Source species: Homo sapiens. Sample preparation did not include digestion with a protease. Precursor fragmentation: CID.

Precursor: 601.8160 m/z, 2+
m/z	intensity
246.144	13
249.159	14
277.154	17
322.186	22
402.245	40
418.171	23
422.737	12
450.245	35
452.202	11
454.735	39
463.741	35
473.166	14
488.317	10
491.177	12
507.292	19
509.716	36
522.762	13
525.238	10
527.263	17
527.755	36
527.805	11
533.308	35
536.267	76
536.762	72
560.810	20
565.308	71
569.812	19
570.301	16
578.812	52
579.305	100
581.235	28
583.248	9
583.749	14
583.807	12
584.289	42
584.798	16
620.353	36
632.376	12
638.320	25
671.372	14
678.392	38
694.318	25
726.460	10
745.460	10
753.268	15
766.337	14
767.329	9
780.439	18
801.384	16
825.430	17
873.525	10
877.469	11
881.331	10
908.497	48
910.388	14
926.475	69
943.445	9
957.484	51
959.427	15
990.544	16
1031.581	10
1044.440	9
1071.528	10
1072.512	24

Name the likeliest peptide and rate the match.
* IYTM(ox)IYRNL, 0.99

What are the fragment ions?
mz,ion
536.267,b8(2+)
536.762,y8-NH3(2+)
565.308,y4
926.475,y7
957.484,b7
402.245,y3
454.735,y7-H2O(2+)
678.392,y5
527.755,b8-NH3(2+)
463.741,y7(2+)
638.320,b5
1072.512,y8-NH3
569.812,prec-CH4SO(2+)
825.430,y6
527.263,b8-H2O(2+)
277.154,b2
801.384,b6
249.159,a2
246.144,y2
525.238,b4
1071.528,b8

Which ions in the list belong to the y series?
y2, y3, y4, y5, y6 and y7.

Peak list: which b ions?
b2, b4, b5, b6, b7 and b8.

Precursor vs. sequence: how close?
Calculated m/z: 601.8155; error: +0.8 ppm.

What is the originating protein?
E3 ubiquitin-protein ligase Mdm2 (MDM2, Q00987), residues 99 to 107.